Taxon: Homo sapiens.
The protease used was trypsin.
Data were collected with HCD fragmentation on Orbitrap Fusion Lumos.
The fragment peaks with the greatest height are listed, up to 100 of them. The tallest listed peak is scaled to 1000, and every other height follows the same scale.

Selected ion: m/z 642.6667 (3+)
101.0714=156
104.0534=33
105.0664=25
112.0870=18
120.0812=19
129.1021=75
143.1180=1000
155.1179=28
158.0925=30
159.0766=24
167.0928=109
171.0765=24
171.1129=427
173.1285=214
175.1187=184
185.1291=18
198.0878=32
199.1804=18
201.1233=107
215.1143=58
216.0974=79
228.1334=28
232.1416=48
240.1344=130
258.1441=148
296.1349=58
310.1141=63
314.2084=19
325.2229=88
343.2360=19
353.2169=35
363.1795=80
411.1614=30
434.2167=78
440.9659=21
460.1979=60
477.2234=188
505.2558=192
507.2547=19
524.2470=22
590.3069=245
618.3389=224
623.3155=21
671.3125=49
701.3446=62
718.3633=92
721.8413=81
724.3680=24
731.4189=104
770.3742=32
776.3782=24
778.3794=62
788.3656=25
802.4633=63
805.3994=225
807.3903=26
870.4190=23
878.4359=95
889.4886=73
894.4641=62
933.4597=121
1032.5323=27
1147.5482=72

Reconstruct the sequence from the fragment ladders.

The precursor m/z of 642.6667 at charge 3+ translates to a neutral mass of 1924.978 Da.

y-ion series, C-terminus onward, starting at 19.018 (water plus a proton):
y1 175.1187: +156.1009 = R
y2 232.1416: +57.0229 = G
y3 363.1795: +131.0379 = M
y4 477.2234: +114.0439 = N
y5 590.3069: +113.0835 = L/I
y6 718.3633: +128.0564 = Q
y7 805.3994: +87.0361 = S
y8 933.4597: +128.0603 = Q
y9 1032.5323: +99.0726 = V
y10 1147.5482: +115.0159 = D
Intact peptide (MH+) less the final y ion: 778.44 = residues left unassigned

b fragments, read from the N-terminus, starting with one proton (1.007):
b2 171.1129: +170.1056 = tentatively A + V, or G + L/I, order unknown
b3 258.1441: +87.0312 = S
b ion 894.4641: +636.3200 = residues left unassigned

Between the cleavages of b 258.1441 and y 1147.5482, by the precursor mass: 521.30 = residues left unassigned

The steps fix [170.1056 Da]S[521.30 Da]DVQSQLNMGR, where a mass stands for residues that they leave open. Read L as L or I.

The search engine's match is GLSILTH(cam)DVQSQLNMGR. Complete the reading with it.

GL weighs 170.106, for the gap of 170.1056.
ILTH(cam) weighs 521.296, for the gap of 521.30.
Its calculated mass is 1924.979 Da, and the precursor gives 1924.978.

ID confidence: 0.90
Annotated peaks: [(101.07, "imm(Q)"), (104.05, "imm(M)"), (112.09, "imm(R-NH3)"), (143.12, "a2"), (158.09, "y1-NH3"), (171.11, "b2"), (173.13, "int. LS-CO"), (175.12, "y1"), (198.09, "int. QS-H2O"), (201.12, "int. LS"), (215.11, "y2-NH3"), (216.10, "int. QS"), (228.13, "int. VQ"), (232.14, "y2"), (240.13, "b3-H2O"), (258.14, "b3"), (296.13, "int. TH(cam)"), (310.11, "int. H(cam)D"), (314.21, "int. LSI"), (353.22, "b4-H2O"), (363.18, "y3"), (411.16, "int. TH(cam)D"), (460.20, "y4-NH3"), (477.22, "y4"), (524.25, "int. LTH(cam)D"), (590.31, "y5"), (671.31, "y11²⁺"), (701.34, "y6-NH3"), (718.36, "y6"), (721.84, "y12²⁺"), (778.38, "y13²⁺"), (788.37, "y7-NH3"), (805.40, "y7"), (878.44, "y15²⁺"), (894.46, "b8"), (933.46, "y8"), (1032.53, "y9"), (1147.55, "y10")]